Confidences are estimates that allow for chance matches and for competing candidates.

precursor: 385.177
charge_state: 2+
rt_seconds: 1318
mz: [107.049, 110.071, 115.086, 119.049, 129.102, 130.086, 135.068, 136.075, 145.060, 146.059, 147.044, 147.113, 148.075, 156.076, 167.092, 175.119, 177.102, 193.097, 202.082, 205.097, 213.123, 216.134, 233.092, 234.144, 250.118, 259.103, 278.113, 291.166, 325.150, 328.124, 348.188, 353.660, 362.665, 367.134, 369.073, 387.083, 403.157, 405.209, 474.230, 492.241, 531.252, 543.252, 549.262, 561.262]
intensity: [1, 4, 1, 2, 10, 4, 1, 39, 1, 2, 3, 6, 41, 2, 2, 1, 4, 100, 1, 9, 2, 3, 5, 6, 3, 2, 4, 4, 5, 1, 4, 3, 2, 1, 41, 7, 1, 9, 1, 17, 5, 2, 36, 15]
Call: [+57.0215]-YGSGGGSK
Conf.: fairly confident, 90%
Matched intensity: 62%
Bonds covered: 7 of 7
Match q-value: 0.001
Observed mass: 768.339 Da
Residues the ladder does not order: none
Annotated peaks: y1-H2O 129.102, y1-NH3 130.086, Y immonium 136.075, GS internal 145.060, y1 147.113, a1 193.097, GSG internal 202.082, y2-H2O 216.134, y2 234.144, a2 250.118, GSGG internal 259.103, b2 278.113, y3 291.166, y4 348.188, y5 405.209, y6-H2O 474.230, y6 492.241, y7-H2O 531.252, y7 549.262

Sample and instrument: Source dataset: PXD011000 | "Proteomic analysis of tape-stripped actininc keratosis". The origin of the sample is Homo sapiens. Recorded for this sample: material: skin stratum corneum (tape strip); clinical group: normal skin. Proteolysis: trypsin. For these measurements the instrument was Q Exactive and fragmentation was done by HCD.